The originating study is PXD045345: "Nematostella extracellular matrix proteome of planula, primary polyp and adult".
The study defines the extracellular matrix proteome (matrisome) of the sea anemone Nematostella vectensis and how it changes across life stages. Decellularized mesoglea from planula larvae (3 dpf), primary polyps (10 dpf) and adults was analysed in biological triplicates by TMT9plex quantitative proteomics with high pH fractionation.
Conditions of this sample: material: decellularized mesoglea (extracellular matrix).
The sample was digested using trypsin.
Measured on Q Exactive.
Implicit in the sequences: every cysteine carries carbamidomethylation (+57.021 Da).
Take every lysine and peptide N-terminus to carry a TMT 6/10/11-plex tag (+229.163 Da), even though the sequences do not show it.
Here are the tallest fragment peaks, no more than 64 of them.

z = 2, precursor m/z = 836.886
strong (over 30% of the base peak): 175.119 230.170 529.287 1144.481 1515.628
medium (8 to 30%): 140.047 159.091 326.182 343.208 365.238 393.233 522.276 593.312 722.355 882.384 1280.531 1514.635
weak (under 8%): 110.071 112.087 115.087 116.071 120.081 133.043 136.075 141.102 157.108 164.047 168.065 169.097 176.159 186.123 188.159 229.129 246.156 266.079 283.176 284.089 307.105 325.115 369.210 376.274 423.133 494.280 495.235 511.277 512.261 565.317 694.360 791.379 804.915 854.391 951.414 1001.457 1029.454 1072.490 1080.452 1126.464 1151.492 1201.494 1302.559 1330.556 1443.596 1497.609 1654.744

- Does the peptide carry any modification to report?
  No modifications to list.

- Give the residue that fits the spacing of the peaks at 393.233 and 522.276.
  For a gap of 129.043, the match is glutamate (E), with residue mass 129.043.

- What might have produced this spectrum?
  1. YEAECFDWPAR (very strong, 99%)

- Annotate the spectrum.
  112.087 is Imm-R-NH3 | 120.081 is Imm-F | 133.043 is Imm-C(cam) | 136.075 is Imm-Y | 141.102 is internal PA-CO | 157.108 is y1-H2O | 159.091 is Imm-W | 169.097 is internal PA | 175.119 is y1 | 229.129 is y2-NH3 | 230.170 is cleaved tag | 246.156 is y2 | 326.182 is y3-NH3 | 343.208 is y3 | 365.238 is a1 | 393.233 is b1 | 423.133 is internal CFD | 494.280 is a2 | 511.277 is y4-H2O | 512.261 is y4-NH3 | 522.276 is b2 | 529.287 is y4 | 565.317 is a3 | 593.312 is b3 | 694.360 is a4 | 722.355 is b4 | 791.379 is y6 | 854.391 is a5 | 882.384 is b5 | 951.414 is y7 | 1001.457 is a6 | 1029.454 is b6 | 1080.452 is y8 | 1126.464 is b7-H2O | 1144.481 is b7 | 1151.492 is y9 | 1280.531 is y10 | 1302.559 is a8 | 1330.556 is b8

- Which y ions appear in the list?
  y1, y2, y3, y4, y6, y7, y8, y9 and y10.

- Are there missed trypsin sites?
  Zero missed sites.

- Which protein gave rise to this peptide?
  DZF domain-containing protein (NEMVEDRAFT_v1g11096, A7S2H5), residues 125 to 135.